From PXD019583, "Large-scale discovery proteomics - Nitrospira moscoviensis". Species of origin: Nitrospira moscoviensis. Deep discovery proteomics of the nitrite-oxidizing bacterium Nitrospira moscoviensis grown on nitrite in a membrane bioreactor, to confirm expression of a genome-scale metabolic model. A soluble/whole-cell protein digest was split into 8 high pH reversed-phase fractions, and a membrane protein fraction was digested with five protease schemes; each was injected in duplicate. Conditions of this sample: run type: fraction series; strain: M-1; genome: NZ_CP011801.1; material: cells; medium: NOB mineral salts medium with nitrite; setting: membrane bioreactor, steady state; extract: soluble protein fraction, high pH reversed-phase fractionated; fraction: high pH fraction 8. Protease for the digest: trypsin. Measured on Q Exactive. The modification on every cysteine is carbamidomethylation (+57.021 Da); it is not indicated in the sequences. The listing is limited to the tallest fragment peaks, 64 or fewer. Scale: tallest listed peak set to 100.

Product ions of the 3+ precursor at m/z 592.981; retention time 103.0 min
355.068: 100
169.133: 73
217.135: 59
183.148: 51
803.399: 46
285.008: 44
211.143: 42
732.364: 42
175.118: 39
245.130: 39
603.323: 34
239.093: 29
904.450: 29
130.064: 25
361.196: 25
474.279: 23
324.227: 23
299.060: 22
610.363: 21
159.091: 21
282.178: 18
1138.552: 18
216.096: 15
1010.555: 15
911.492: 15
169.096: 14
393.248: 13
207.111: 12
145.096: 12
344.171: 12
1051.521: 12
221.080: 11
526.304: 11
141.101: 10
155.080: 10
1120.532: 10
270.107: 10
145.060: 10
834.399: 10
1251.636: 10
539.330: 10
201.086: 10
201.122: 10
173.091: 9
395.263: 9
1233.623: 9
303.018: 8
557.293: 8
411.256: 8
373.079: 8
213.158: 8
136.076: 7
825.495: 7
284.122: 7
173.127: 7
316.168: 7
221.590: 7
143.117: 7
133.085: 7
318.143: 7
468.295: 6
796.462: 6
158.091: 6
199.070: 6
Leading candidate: LMAPILSFTAEELWR - 99%
Modified residues: none
Order taken from the database: L1-M2, P4-I5
Fragment annotation: 158.091 y1-NH3, 159.091 W immonium, 175.118 y1, 217.135 a2, 245.130 b2, 282.178 internal API, 316.168 b3, 324.227 internal PIL, 344.171 y2-NH3, 361.196 y2, 395.263 internal APIL, 411.256 internal PILS, 474.279 y3, 526.304 b5, 603.323 y4, 732.364 y5, 803.399 y6, 904.450 y7, 1051.521 y8, 1120.532 y9-H2O, 1138.552 y9, 1233.623 y10-H2O, 1251.636 y10